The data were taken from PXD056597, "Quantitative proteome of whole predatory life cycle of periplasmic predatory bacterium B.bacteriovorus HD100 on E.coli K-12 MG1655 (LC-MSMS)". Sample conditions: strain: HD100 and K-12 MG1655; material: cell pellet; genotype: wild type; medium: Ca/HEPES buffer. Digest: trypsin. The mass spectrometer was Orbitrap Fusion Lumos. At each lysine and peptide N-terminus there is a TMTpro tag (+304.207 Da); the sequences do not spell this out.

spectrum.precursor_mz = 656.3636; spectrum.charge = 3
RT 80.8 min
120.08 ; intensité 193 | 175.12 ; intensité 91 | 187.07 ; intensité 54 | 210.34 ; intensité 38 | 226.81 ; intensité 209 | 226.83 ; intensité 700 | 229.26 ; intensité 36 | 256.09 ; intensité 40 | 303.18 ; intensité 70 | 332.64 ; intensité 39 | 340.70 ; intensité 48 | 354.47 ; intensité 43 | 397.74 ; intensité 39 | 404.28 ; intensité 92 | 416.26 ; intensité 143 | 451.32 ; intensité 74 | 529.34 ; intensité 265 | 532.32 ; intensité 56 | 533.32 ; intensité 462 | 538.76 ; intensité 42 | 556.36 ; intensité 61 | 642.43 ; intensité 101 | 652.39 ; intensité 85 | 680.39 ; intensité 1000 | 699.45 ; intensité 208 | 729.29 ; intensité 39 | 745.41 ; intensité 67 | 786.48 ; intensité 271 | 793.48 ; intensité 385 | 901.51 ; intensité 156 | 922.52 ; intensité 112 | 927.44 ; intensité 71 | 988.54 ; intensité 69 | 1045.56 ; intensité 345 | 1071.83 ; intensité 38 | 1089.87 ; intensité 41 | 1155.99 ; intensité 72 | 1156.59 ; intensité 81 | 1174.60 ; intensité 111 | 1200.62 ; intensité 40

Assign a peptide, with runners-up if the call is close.
VEFIEGSDSGILLQR
Match probability: 0.99

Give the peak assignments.
175.12 (y1), 303.18 (y2), 416.26 (y3), 529.34 (y4), 642.43 (y5), 699.45 (y6), 786.48 (y7), 901.51 (y8), 988.54 (y9), 1045.56 (y10), 1174.60 (y11), 404.28 (b1), 533.32 (b2), 680.39 (b3), 793.48 (b4), 922.52 (b5), 1156.59 (y11-18), 652.39 (a3), 187.07 (internal EG), 120.08 (immonium F)

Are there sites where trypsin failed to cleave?
Count: 0.

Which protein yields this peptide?
Thiamine ABC transporter (thiB, Q6MQ87), residues 65 to 79.

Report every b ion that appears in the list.
b1, b2, b3, b4 and b5.